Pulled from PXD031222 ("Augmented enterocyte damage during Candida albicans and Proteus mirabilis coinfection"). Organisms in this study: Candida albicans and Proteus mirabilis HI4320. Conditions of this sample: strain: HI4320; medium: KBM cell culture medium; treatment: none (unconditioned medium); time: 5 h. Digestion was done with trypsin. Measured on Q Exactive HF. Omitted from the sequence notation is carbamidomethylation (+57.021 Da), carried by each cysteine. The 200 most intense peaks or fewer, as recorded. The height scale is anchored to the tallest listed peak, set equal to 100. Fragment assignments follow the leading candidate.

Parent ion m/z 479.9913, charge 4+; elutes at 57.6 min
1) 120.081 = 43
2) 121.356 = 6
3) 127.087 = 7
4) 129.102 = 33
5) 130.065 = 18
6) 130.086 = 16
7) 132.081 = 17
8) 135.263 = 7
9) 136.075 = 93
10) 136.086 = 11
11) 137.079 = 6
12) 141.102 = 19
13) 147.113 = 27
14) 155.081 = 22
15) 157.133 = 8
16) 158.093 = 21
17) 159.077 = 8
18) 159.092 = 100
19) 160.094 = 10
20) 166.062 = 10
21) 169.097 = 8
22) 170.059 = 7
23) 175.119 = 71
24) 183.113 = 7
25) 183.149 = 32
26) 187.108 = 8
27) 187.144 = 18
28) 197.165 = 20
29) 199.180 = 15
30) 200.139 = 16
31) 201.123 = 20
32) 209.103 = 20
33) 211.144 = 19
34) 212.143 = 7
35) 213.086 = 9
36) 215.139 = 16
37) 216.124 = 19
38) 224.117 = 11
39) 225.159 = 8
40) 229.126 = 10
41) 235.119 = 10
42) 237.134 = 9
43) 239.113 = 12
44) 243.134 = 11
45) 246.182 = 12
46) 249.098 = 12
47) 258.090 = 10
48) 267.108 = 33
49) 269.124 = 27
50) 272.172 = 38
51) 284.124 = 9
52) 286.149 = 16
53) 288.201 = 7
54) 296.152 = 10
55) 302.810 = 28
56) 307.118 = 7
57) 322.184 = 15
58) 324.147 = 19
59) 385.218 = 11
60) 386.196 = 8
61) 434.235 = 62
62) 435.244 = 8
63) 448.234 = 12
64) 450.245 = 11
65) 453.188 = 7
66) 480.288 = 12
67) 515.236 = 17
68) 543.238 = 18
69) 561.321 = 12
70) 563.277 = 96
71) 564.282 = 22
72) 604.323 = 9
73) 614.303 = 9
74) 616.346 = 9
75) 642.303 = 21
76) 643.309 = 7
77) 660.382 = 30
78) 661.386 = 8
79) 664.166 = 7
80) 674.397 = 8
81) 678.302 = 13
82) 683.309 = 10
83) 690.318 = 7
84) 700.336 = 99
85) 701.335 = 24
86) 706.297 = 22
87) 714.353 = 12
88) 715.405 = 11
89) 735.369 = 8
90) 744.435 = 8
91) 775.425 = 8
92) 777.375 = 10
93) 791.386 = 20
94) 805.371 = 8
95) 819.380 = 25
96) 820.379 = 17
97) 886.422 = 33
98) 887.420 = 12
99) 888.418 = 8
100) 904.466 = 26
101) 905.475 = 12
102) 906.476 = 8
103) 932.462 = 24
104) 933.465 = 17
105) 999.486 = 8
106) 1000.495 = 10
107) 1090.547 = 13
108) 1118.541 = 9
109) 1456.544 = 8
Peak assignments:
159.09 → W immonium
700.34 → y6
563.28 → y5
136.08 → Y immonium
175.12 → y1
434.24 → y4
886.42 → y7
701.34 → y6 isotope
564.28 → y5 isotope
642.30 → b5
158.09 → y1-NH3
201.12 → a2
887.42 → y7 isotope
385.22 → b3
683.31 → y6-NH3
777.38 → a6
229.13 → y2-NH3
160.09 → W immonium isotope
614.30 → a5
888.42 → y7 2nd isotope
805.37 → b6
643.31 → b5 isotope
453.19 → internal WHE
137.08 → Y immonium isotope
Leading candidate: VERPCYLIWHESTAR (0.99)
PTMs: only the fixed ones; Molecular formula: C85H129N25O24S; Mass error: -0.1 ppm; Matched intensity: 38%; Observed mass: 1915.936 Da; Residues whose order the peaks leave open: V1-R3, P4-C5, S12-A14